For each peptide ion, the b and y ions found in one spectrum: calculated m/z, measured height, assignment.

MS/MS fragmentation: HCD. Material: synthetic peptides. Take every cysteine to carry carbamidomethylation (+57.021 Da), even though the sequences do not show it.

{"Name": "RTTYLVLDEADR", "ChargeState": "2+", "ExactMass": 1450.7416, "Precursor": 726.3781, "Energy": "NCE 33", "mz": [175.119,258.156,290.146,361.183,424.255,490.226,522.267,546.290,547.280,605.253,635.351,734.420,817.405,847.504,930.489,962.531,1091.573,1093.552,1162.610,1194.600,1277.637,1295.648], "y": [100.0,1.8,4.4,24.1,1.9,82.0,4.0,1.6,12.8,7.3,12.0,21.2,10.7,11.5,10.1,88.5,22.6,9.9,8.0,13.9,68.2,35.1], "ion": ["y1","b2","y2","y3","b7++","y4","b4","b9++","y9++","y5","b5","b6","y7","b7","y8","b8","b9","y9","b10","y10","b11","y11"]}

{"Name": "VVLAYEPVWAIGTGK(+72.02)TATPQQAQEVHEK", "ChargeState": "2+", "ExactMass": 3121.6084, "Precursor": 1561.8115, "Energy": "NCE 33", "mz": [199.144,312.228,383.265,413.214,675.371,840.421,1057.572,1128.609,1193.591,1294.639,1466.723,1723.861,1881.930], "y": [43.9,53.7,53.0,29.5,30.5,27.0,15.7,27.3,100.0,18.2,22.0,22.9,32.6], "ion": ["b2","b3","b4","y3","b6","y7","b9","b10","y10","y11","y13","y15","y17"]}

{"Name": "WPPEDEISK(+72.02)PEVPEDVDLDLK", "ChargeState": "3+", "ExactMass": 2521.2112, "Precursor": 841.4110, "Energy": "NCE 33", "mz": [147.113,260.197,284.139,375.224,488.308,522.266,603.335,625.262,684.848,702.403,754.304,817.430,867.388,946.473,954.420,1043.526,1142.594,1154.536,1271.637,1368.689,1380.632], "y": [10.2,18.5,6.8,4.5,8.5,13.6,6.6,2.7,2.4,7.8,5.1,13.7,16.1,8.0,14.8,100.0,8.3,20.5,2.9,21.7,6.3], "ion": ["y1","y2","b2","y3","y4","y9++","y5","b5","y12++","y6","b6","y7","b7","y8","b8","y9","y10","b9","y11","y12","b11"]}

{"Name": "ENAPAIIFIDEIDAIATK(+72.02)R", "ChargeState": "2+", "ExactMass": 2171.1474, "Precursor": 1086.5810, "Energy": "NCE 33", "mz": [175.119,244.093,315.130,375.235,412.183,476.283,483.220,547.320,596.304,660.404,709.388,731.441,846.468,856.456,959.552,969.540,1088.595,1203.622,1213.610,1316.706,1326.694,1463.774,1576.858,1689.942,1760.979,1858.032], "y": [28.1,31.0,25.5,10.4,5.4,19.4,25.4,45.7,30.7,14.9,14.1,90.2,36.3,5.7,27.7,1.9,44.7,79.2,1.2,56.2,0.7,100.0,54.9,8.3,2.5,3.1], "ion": ["y1","b2","b3","y2","b4","y3","b5","y4","b6","y5","b7","y6","y7","b8","y8","b9","y9","y10","b11","y11","b12","y12","y13","y14","y15","y16"]}

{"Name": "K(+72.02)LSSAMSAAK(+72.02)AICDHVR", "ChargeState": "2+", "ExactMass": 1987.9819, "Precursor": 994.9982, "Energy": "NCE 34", "mz": [175.119,274.187,314.207,401.239,411.246,526.273,559.309,690.349,777.381,848.418,919.455,1578.750,1715.809], "y": [25.1,9.3,37.7,38.5,100.0,11.4,7.0,2.9,1.5,2.4,2.6,1.4,7.4], "ion": ["y1","y2","b2","b3","y3","y4","b5","b6","b7","b8","b9","b14","b15"]}

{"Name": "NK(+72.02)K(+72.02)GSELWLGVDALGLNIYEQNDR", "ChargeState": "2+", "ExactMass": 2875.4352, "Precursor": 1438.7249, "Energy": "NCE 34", "mz": [175.119,290.146,315.166,404.189,515.282,532.247,572.304,659.336,661.290,788.378,824.353,901.463,937.437,1051.480,1087.542,1164.564,1200.626,1221.586,1334.670,1405.707,1520.734,1619.802,1655.864,1676.824,1789.908,1975.987], "y": [51.1,8.9,78.9,11.9,72.5,33.7,13.5,8.7,34.0,22.8,50.5,17.7,24.2,46.4,15.5,12.4,12.2,85.5,34.8,62.9,50.9,11.9,12.0,100.0,54.1,19.0], "ion": ["y1","y2","b2","y3","b3","y4","b4","b5","y5","b6","y6","b7","y7","y8","b8","y9","b9","y10","y11","y12","y13","y14","b14","y15","y16","y17"]}

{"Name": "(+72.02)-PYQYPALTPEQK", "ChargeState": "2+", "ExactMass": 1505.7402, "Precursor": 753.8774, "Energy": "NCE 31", "mz": [147.113,170.081,275.171,333.145,404.214,461.203,501.267,602.314,624.266,669.340,715.398,721.319,786.436,883.488,1006.488,1046.552,1174.610,1337.674], "y": [39.9,100.0,8.3,41.0,6.3,22.9,76.4,17.6,12.6,0.6,5.2,5.2,1.1,64.1,2.1,12.0,37.7,0.7], "ion": ["y1","b1","y2","b2","y3","b3","y4","y5","b4","y11++","y6","b5","y7","y8","b8","y9","y10","y11"]}

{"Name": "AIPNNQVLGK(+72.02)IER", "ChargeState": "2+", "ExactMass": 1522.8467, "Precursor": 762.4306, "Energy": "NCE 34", "mz": [175.119,185.128,282.181,304.162,417.246,617.362,670.370,674.383,675.375,787.467,886.536,1014.594,1128.637,1242.680,1339.733], "y": [30.1,5.5,2.4,9.7,11.9,7.1,58.6,74.9,15.4,100.0,55.4,27.1,49.9,29.2,39.4], "ion": ["y1","b2","b3","y2","y3","y4","y11++","y5","b12++","y6","y7","y8","y9","y10","y11"]}